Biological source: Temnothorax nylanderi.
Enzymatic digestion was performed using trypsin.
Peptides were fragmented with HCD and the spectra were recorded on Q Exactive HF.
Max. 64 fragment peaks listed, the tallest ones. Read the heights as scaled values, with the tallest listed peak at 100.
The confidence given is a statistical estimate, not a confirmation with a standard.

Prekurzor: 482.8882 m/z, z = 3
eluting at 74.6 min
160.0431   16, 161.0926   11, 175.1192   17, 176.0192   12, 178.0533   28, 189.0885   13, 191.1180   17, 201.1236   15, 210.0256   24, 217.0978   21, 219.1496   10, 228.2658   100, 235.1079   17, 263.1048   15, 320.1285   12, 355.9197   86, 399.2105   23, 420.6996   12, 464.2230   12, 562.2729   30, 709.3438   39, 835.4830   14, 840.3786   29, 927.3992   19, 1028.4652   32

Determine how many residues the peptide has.
Peptide length = 12 residues.

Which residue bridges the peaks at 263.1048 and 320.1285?
Subtraction gives 57.0237, which matches the residue mass of glycine (G) (57.0215).

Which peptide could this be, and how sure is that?
FDGVTSMFYHSR
Confidence in the match: 0.99
Other contenders: none

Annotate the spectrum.
m/z 175.12: y1
m/z 235.11: a2
m/z 263.10: b2
m/z 320.13: b3
m/z 399.21: y3
m/z 420.70: y6(2+)
m/z 562.27: y4
m/z 709.34: y5
m/z 840.38: y6
m/z 927.40: y7
m/z 1028.47: y8

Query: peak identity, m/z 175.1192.
m/z 175.1192 is identified as y1, representing the last residue (R), charge 1+.

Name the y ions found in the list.
y1, y3, y4, y5, y6, y7 and y8.

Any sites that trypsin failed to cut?
Zero missed sites.